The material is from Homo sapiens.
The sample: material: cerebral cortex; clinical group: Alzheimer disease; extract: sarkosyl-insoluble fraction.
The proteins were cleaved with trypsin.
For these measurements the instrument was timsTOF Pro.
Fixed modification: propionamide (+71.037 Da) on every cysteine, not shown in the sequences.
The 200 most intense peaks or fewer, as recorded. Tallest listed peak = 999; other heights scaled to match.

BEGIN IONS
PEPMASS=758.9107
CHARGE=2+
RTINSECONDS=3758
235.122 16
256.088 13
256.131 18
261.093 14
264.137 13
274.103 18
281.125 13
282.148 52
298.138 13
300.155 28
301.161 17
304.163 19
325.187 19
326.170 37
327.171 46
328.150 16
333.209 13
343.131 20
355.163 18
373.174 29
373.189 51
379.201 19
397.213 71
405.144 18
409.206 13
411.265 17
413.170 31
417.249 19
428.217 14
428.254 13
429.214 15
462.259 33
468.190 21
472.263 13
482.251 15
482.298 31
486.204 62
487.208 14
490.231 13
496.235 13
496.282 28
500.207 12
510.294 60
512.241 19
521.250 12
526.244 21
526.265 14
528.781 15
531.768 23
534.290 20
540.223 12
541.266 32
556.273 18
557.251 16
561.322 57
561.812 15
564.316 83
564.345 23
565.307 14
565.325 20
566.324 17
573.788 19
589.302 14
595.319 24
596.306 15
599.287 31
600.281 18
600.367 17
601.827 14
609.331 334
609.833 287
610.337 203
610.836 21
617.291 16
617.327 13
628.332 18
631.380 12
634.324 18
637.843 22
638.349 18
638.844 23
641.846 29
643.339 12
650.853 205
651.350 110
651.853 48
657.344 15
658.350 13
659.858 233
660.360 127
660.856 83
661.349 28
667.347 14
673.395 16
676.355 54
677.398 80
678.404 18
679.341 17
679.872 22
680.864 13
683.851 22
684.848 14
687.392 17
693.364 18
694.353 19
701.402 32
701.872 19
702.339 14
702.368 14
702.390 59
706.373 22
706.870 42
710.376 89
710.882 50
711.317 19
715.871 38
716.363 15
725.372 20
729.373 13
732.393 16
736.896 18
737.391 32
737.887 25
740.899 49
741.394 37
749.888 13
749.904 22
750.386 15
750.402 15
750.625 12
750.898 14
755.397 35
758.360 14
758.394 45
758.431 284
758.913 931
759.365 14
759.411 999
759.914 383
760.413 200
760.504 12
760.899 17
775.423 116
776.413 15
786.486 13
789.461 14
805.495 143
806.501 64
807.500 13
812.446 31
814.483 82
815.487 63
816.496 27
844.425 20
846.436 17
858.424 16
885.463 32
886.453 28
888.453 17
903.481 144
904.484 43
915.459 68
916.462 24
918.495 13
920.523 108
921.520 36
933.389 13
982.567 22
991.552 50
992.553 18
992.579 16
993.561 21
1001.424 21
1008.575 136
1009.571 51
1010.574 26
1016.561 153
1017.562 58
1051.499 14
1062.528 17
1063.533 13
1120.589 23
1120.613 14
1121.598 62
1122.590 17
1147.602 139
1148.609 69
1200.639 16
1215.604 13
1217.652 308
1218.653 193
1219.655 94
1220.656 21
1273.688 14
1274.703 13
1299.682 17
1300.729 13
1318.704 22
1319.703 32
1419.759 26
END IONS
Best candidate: PTTPEADKIFLER
Match probability: 0.99
Modified residues: none | Error: +8.9 ppm | Cleavages seen: 11 of 12 | Measured neutral mass: 1515.807 Da | Order not shown by the fragments: E12-R13
Ion assignments: 609.33 (y10^2) | 1217.65 (y10) | 609.83 (y10^2 isotope) | 659.86 (y11^2) | 650.85 (y11-H2O^2) | 610.34 (y10^2 2nd isotope) | 1218.65 (y10 isotope) | 903.48 (y7-NH3) | 805.50 (y6) | 660.36 (y11^2 isotope) | 651.35 (y11-H2O^2 isotope) | 920.52 (y7) | 1219.66 (y10 2nd isotope) | 710.38 (y12^2) | 564.32 (y4) | 660.86 (y11^2 2nd isotope) | 677.40 (y5) | 397.21 (b4) | 806.50 (y6 isotope) | 282.15 (b3-H2O) | 710.88 (y12^2 isotope) | 991.55 (y8) | 651.85 (y11-H2O^2 2nd isotope) | 904.48 (y7-NH3 isotope) | 921.52 (y7 isotope) | 541.27 (internal PEADK) | 1319.70 (y11 isotope) | 413.17 (internal PEAD) | 300.16 (b3) | 496.28 (y8^2) | 1419.76 (y12) | 1120.59 (y9) | 749.90 (precursor-H2O^2) | 1318.70 (y11) | 1220.66 (y10 3rd isotope) | 993.56 (y8 2nd isotope) | 526.24 (b5) | 610.84 (y10^2 3rd isotope) | 565.33 (y4 isotope) | 379.20 (b4-H2O) | 701.87 (y12-NH3^2) | 304.16 (y2) | 417.25 (y3) | 678.40 (y5 isotope) | 992.55 (y8 isotope) | 1200.64 (y10-NH3) | 328.15 (internal TPE) | 750.40 (precursor-H2O^2 isotope) | 750.39 (precursor-NH3^2) | 702.37 (y12-NH3^2 isotope) | 750.90 (precursor-H2O^2 2nd isotope) | 298.14 (internal PEA) | 428.25 (internal ADKI) | 807.50 (y6 2nd isotope)